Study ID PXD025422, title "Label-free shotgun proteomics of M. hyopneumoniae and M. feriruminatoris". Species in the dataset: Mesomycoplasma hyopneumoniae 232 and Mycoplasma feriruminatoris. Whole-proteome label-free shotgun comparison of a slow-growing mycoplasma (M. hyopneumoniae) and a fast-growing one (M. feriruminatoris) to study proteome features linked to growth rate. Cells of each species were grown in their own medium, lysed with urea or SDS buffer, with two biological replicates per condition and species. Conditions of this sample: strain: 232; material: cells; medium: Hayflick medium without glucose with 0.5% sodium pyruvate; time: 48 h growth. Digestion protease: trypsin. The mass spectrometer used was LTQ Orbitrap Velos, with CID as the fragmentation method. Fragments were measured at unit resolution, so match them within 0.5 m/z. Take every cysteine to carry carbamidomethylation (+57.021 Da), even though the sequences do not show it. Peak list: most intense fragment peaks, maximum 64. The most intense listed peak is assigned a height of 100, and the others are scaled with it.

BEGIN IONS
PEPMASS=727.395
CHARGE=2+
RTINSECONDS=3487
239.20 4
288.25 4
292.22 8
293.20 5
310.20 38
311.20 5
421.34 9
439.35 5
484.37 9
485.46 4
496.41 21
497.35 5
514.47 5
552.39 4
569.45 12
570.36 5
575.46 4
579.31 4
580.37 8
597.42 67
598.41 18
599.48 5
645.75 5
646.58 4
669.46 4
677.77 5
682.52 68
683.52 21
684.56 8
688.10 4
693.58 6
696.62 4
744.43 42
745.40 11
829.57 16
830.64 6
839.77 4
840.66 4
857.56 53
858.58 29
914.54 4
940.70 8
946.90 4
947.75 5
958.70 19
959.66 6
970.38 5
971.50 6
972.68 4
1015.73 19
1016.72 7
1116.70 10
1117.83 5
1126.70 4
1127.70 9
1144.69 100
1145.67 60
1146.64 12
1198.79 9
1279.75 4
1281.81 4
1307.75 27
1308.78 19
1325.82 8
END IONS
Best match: VRNNLIFTGEYK
Reliability: secure, 99%
Molecular formula: C66H104N18O19 | Monoisotopic mass: 1452.7725 Da | Intensity explained: 79% | Bonds covered: 8 of 11 | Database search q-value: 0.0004 | Source protein: Uridine phosphorylase (deoD, Q601A5) | Position in protein: 42-53 | Species: Mesomycoplasma hyopneumoniae | Measured neutral mass: 1452.775 Da
What each peak is: 239.20: b2-NH3 | 292.22: y2-H2O | 310.20: y2 | 421.34: y3-H2O | 439.35: y3 | 484.37: b4 | 485.46: b4 13C | 496.41: y4 | 497.35: y4 13C | 569.45: a5 | 597.42: y5 or b5 | 682.52: a6 | 693.58: b6-NH3 | 744.43: y6 | 745.40: y6 13C | 829.57: a7 | 840.66: b7-NH3 | 857.56: y7 | 858.58: y7 13C | 940.70: b8-H2O | 958.70: b8 | 959.66: b8 13C | 1015.73: b9 | 1016.72: b9 13C | 1116.70: a10 | 1126.70: b10-H2O | 1127.70: b10-NH3 | 1144.69: b10 | 1145.67: b10 13C | 1198.79: y10 | 1279.75: a11 | 1307.75: b11 | 1308.78: b11 13C